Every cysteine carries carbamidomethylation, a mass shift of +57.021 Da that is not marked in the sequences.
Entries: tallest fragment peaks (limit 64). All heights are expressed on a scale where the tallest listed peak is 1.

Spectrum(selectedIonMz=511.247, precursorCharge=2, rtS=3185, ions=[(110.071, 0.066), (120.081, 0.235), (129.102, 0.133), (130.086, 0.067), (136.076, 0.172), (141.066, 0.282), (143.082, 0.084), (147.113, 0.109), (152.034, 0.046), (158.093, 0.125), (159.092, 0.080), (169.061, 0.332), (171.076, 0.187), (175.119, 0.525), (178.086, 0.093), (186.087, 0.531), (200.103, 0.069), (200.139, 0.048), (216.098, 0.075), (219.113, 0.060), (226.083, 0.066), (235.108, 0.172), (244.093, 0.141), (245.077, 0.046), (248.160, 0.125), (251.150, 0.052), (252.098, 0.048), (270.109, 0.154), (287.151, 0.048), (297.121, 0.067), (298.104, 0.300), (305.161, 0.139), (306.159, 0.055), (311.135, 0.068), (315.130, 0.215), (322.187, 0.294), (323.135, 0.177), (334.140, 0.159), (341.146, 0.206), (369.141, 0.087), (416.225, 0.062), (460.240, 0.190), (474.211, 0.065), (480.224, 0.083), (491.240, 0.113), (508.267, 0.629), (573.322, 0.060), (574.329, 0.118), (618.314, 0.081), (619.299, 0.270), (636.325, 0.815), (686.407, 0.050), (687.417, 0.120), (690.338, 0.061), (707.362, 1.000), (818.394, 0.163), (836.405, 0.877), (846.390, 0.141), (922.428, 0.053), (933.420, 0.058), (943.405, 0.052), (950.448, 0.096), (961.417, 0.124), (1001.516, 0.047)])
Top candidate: ANEAQWFR, firm
Elemental formula: C46H64N14O13
Intensity explained: 66%
Backbone bonds with an ion: 7 of 7
Protein: Testis-expressed protein 11 (TEX11, Q8IYF3)
Protein positions: 632-639
Organism: Homo sapiens
Peak annotations: {"y1": 175.12, "y2": 322.19, "y3": 508.27, "y4": 636.33, "y5": 707.36, "y6": 836.41, "y7": 950.45, "b2": 186.09, "b3": 315.13, "y2-NH3": 305.16, "y3-NH3": 491.24, "y4-H2O": 618.31, "y4-NH3": 619.30, "y5-NH3": 690.34, "y6-H2O": 818.39, "y7-NH3": 933.42, "b2-NH3": 169.06, "b3-H2O": 297.12, "b3-NH3": 298.10, "b4-NH3": 369.14, "a2": 158.09, "int. AQ": 200.10, "int. NE-CO": 216.10, "int. NE-H2O": 226.08, "int. NE": 244.09, "imm(F)": 120.08, "imm(W)": 159.09}

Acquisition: Sample species: Homo sapiens. Sample conditions: clinical group: histologically normal; time: adult; material: ovary; extract: SDS-PAGE gel protein fractionation; method: gel fractionation, LTQ Orbitrap Elite; fraction: 09. Digestion enzyme: trypsin. Ion dissociation was performed by HCD.